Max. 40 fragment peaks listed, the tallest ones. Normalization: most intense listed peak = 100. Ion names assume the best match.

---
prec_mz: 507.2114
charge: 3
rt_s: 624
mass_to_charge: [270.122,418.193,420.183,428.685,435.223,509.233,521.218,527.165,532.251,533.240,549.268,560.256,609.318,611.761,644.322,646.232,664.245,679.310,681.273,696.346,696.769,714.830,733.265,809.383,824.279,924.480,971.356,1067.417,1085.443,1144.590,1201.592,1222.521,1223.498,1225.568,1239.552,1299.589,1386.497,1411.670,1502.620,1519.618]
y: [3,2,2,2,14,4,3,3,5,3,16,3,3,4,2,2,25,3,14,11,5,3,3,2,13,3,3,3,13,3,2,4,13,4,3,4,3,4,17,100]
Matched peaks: 696.346 y5 | 1085.443 y8 | 1222.521 y9 | 611.761 y9++ | 664.245 b5 | 824.279 b6 | 971.356 b7 | 532.251 y4-NH3 | 679.310 y5-NH3 | 420.183 y6-NH3++ | 646.232 b5-H2O | 270.122 a2 | 1519.618 precursor | 527.165 internal HNDC(cam)
Candidate peptides:
1. (pyro)-QWHNDC(cam)FNC(cam)KK [99%]
Modified residues: cyclisation to pyroglutamate on the N-terminus, carbamidomethylation on C6 and carbamidomethylation on C9 | Monoisotopic mass: 1518.6133 Da | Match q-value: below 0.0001 | Protein's organism: Mus musculus | Neutral mass: 1518.612 Da | Order not fixed by the main ion series: Q1-W2, N4-D5, N8-K11

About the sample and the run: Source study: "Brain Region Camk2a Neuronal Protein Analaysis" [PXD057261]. organism=Mus musculus. The sample: extract: BONCAT-labelled protein enrichment (DBCO beads). The digesting enzyme was trypsin. Instrument of acquisition: timsTOF Pro.